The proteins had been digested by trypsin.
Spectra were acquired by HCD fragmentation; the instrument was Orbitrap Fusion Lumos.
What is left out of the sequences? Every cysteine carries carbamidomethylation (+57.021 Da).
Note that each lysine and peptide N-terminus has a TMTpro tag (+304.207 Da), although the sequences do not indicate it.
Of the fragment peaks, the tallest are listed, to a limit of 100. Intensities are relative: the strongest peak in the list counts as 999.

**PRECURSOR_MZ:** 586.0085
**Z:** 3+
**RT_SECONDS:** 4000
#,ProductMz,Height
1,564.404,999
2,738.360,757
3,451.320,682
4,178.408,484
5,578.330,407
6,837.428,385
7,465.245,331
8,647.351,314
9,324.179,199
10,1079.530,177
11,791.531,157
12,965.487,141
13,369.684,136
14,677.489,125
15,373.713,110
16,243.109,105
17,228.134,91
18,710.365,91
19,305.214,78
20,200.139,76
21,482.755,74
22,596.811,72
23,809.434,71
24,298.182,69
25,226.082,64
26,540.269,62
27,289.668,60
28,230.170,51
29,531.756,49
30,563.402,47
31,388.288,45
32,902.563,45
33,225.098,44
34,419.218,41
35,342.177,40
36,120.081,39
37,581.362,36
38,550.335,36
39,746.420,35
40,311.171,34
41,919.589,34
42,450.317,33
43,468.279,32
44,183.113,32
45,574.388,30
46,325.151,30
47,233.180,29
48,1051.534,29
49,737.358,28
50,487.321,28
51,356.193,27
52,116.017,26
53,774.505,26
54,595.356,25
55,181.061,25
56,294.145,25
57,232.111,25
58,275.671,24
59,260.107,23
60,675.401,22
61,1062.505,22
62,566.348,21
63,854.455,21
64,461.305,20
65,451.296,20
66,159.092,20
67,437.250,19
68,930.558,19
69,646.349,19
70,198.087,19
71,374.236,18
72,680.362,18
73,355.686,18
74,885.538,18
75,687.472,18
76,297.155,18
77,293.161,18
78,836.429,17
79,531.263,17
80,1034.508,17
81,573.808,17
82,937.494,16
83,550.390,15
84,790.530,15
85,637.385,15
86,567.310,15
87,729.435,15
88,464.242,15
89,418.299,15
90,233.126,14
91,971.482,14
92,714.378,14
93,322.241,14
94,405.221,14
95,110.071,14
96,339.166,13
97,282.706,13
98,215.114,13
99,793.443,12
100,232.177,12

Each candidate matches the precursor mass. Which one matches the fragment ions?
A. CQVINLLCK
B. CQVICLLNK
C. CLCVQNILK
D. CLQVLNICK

Candidate C: CLCVQNILK. Matched ions (b and y): 2 for A, 4 for B, 12 for C and 3 for D.

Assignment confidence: firm
Interpreted peaks: [(200.139, "internal VQ-CO"), (215.114, "internal QN-CO"), (228.134, "internal VQ"), (232.111, "internal CV-CO"), (243.109, "internal QN"), (260.107, "internal CV"), (282.706, "y2++"), (305.214, "cleaved tag"), (342.177, "internal VQN"), (356.193, "internal QNI"), (437.250, "a1"), (451.320, "y1"), (465.245, "b1"), (550.335, "a2"), (564.404, "y2"), (578.330, "b2"), (677.489, "y3"), (710.365, "a3"), (738.360, "b3"), (774.505, "y4-NH3"), (791.531, "y4"), (809.434, "a4"), (837.428, "b4"), (902.563, "y5-NH3"), (919.589, "y5"), (937.494, "a5"), (965.487, "b5"), (1051.534, "a6"), (1062.505, "b6-NH3"), (1079.530, "b6")]